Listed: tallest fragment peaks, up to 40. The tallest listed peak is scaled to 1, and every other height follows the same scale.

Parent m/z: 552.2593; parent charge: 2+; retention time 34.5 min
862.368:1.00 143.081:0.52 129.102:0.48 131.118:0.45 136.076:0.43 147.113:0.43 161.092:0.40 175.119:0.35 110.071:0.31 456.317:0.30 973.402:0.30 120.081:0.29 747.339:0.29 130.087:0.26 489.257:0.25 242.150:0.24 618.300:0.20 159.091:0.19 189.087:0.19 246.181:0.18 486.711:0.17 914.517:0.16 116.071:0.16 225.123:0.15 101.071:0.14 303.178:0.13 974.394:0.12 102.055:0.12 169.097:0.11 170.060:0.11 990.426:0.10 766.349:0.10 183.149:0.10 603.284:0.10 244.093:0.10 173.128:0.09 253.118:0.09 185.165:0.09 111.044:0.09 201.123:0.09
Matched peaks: 175.119 y1, 303.178 y2, 489.257 y3, 618.300 y4, 747.339 y5, 862.368 y6, 990.426 y7, 242.150 b2, 973.402 y7-NH3, 486.711 y7-H2O(2+), 225.123 b2-NH3, 101.071 immonium Q, 102.055 immonium E, 159.091 immonium W
Call: LQDEEWQR [very high]
Mods: none
Chemical formula: C47H70N14O17
Precursor error: -0.3 ppm
Share of listed intensity explained: 39%
Backbone bonds with an ion: 7 of 7
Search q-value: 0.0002

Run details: Derived from Drosophila melanogaster. Proteins were digested with trypsin. Setup: Q Exactive, HCD.